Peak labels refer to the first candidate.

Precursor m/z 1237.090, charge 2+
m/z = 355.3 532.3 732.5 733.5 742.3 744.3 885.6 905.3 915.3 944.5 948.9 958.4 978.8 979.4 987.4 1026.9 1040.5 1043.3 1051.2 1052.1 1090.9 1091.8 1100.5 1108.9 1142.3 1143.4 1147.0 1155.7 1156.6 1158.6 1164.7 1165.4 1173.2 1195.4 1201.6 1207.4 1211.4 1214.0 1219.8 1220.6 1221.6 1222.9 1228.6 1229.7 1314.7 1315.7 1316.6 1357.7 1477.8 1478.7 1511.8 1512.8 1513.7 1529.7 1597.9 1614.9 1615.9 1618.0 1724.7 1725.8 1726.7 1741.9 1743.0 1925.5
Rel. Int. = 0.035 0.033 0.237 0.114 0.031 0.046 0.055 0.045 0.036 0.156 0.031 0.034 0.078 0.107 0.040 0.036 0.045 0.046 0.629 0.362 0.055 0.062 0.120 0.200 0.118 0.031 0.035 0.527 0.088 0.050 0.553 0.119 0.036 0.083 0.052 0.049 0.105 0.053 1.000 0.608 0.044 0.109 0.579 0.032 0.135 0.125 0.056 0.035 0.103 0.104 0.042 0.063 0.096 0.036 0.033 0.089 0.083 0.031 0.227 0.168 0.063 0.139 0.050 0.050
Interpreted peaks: 532.3 y4, 732.5 y6 +LS, 944.5 y8 +PD, 1100.5 y9 +R, 1201.6 y10 +T, 1314.7 y11 +L, 1477.8 y12 +Y, 1614.9 y13 +H, 1051.2 y17++, 1108.9 y18++ +D, 1173.2 y19++ +E, 1529.7 b12, 1741.9 b14 +PD, 1597.9 y13-NH3, 742.3 b6-H2O, 979.4 b8-NH3, 1511.8 b12-H2O, 1512.8 b12-NH3, 1724.7 b14-NH3, 733.5 y6 13C, 1315.7 y11 13C, 1478.7 y12 13C, 1615.9 y13 13C, 1725.8 b14-NH3 13C, 1743.0 b14 13C
Best hit: QEDWSNVHYLTRPDLSQQEK - near certain
Mods: none
Chemical formula: C107H161N31O37
Share of listed intensity explained: 36%
Bonds covered: 11 of 19

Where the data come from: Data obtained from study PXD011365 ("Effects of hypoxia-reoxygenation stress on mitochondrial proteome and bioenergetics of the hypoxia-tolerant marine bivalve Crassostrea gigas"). Taxon: Magallana gigas. Recorded for this sample: material: gill mitochondria; extract: phosphoprotein-enriched mitochondrial proteins. The proteins were cleaved with trypsin. Fragment tolerance: 0.5 m/z.